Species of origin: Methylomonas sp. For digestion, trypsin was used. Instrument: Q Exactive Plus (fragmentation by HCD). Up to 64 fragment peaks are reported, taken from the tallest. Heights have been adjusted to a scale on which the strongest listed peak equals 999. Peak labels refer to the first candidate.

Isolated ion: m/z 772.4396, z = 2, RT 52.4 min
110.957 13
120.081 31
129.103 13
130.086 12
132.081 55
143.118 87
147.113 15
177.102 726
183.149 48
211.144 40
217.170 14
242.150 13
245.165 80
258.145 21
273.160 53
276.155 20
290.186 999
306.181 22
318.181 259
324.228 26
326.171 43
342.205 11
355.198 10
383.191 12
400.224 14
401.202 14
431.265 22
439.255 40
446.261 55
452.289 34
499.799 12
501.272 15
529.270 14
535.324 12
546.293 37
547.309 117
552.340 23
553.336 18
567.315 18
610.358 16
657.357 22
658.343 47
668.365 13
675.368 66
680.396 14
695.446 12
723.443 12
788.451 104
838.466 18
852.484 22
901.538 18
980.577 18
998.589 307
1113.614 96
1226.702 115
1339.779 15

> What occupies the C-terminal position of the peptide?
It is lysine (K).

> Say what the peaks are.
- 120.081: imm(F)
- 129.103: y1-H2O
- 130.086: y1-NH3
- 147.113: y1
- 177.102: a1
- 183.149: internal PI-CO
- 211.144: internal PI
- 242.150: internal LQ
- 258.145: y2-H2O
- 276.155: y2
- 290.186: a2
- 318.181: b2
- 324.228: internal PIL
- 326.171: internal LDP
- 342.205: internal LLD
- 401.202: internal TGLE
- 431.265: b3
- 439.255: internal LLDP
- 446.261: y4
- 452.289: internal PILQ
- 499.799: y9^2+
- 546.293: b4
- 547.309: y5
- 553.336: internal PILQT
- 610.358: internal PILQTG
- 657.357: y6-H2O
- 658.343: y6-NH3
- 675.368: y6
- 788.451: y7
- 901.538: y8
- 980.577: y9-H2O
- 998.589: y9
- 1113.614: y10
- 1226.702: y11
- 1339.779: y12

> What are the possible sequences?
(cam)-FLLDPILQTGLEK (confidence 0.85)

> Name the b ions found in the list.
b2, b3 and b4.

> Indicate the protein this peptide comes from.
Glutamate synthase large subunit (A1353_22140, A0A177LYP6, Methylomonas methanica), residues 476 to 488 (not unique: other genes encoding it, 5).